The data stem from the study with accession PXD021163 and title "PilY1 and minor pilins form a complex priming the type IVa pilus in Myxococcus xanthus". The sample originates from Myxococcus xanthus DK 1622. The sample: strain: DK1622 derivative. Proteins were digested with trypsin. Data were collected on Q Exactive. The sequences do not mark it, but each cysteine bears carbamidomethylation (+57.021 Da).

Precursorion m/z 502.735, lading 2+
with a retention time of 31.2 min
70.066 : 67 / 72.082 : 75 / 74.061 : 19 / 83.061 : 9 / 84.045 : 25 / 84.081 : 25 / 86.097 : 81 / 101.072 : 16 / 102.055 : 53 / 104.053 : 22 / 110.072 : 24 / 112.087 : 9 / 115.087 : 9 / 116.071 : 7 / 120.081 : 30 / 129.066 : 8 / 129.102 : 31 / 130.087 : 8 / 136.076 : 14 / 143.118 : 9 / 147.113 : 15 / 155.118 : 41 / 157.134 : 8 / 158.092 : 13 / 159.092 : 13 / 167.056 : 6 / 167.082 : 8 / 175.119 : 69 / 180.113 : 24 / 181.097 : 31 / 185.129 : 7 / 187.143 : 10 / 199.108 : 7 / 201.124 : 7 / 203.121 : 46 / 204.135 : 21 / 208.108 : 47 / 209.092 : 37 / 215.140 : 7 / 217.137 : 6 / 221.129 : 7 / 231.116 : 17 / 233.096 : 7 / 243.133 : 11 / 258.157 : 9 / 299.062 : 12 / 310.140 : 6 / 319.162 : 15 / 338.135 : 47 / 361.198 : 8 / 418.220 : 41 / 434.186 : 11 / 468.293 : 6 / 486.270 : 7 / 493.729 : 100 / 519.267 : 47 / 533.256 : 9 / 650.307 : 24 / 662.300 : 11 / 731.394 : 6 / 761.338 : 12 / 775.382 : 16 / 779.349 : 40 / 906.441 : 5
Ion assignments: 175.12 (y1 +R) | 361.20 (y2 +W) | 418.22 (y3 +G) | 519.27 (y4 +T) | 650.31 (y5 +M) | 779.35 (y6 +E) | 158.09 (y1-NH3) | 761.34 (y6-H2O) | 208.11 (b2-H2O) | 209.09 (b2-NH3) | 338.14 (b3-NH3) | 101.07 (a1) | 493.73 (prec-H2O 2+) | 233.10 (MT internal) | 70.07 (immonium P) | 74.06 (immonium T) | 84.05 (immonium E-H2O) | 102.06 (immonium E) | 104.05 (immonium M) | 112.09 (immonium R-NH3) | 159.09 (immonium W)
Suggested sequence: QPEMTGWR, very strong, 99%
Mods: none; Formula: C43H65N13O13S; Share of listed intensity explained: 50%; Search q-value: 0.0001; Species: Myxococcus xanthus; Neutral mass: 1003.455 Da; Residues whose order the peaks leave open: Q1-P2